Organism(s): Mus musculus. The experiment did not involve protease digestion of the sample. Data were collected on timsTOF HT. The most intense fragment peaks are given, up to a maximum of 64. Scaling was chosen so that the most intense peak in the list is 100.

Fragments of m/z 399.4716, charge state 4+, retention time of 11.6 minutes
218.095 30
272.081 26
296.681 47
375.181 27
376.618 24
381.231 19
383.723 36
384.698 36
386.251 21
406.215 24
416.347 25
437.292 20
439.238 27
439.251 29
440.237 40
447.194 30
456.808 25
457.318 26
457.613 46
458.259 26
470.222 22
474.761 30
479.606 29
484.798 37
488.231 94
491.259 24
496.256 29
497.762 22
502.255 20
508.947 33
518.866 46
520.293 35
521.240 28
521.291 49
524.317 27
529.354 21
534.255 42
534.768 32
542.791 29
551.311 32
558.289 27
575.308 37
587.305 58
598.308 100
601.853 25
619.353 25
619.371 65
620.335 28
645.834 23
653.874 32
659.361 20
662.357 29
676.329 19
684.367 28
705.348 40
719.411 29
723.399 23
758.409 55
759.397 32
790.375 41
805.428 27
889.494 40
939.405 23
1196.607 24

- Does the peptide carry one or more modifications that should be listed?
  No, none.

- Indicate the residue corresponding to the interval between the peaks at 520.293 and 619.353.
  Delta = 99.060; match: valine (V) (residue mass 99.068).

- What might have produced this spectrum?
  ASIKKGEDFVKNMK (99%)

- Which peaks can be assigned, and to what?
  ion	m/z
y6²⁺	383.723
b8-H2O²⁺	406.215
y12³⁺	479.606
y4	520.293
y9²⁺	534.255
y10²⁺	598.308
y5	619.353
b12²⁺	659.361
y11²⁺	662.357

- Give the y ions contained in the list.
  y4, y5, y6, y9, y10, y11 and y12.

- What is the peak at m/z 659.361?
  The ion b12²⁺ gives the peak at m/z 659.361; it corresponds to the first 12 residues (ASIKKGEDFVKN), charge 2+.

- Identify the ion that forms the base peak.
  What appears at m/z 598.308 is y10²⁺, namely the last 10 residues (KGEDFVKNMK), charge 2+.